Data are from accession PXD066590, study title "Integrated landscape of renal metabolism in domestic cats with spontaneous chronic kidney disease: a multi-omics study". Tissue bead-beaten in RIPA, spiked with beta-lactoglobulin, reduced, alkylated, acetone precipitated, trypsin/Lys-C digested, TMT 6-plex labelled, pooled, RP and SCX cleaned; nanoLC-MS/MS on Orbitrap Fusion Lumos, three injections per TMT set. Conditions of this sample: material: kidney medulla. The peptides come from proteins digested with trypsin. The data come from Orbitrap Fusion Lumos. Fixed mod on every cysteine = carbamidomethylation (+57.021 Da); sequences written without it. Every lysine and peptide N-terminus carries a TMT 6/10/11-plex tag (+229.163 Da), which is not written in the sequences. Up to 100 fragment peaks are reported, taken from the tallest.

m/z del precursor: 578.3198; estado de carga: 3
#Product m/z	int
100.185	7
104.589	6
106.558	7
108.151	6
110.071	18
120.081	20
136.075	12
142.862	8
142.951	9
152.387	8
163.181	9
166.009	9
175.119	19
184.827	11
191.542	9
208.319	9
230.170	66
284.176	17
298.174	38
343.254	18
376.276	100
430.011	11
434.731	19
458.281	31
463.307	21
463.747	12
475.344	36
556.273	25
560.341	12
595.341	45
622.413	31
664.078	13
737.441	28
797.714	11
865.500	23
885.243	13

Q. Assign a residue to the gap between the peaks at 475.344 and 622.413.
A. It works out to 147.069, which fits phenylalanine (F) (residue mass 147.068).

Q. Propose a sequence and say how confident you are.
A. LN[Deamidated]HLCGADFVK (99%)

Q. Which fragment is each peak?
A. 110.071: imm. H, 120.081: imm. F, 230.170: intact tag, 298.174: b3++, 343.254: b1+, 376.276: y1+, 434.731: b5++, 458.281: b2+, 475.344: y2+, 556.273: b8++, 595.341: b3+, 622.413: y3+, 737.441: y4+, 865.500: y6+

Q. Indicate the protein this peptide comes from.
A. Phosphoacetylglucosamine mutase (PGM3, A0ABI7XBB7), residues 245 to 255.

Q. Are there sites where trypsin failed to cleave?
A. No missed cleavages.

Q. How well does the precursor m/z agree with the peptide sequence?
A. -0.5 ppm, based on a calculated m/z of 578.3201.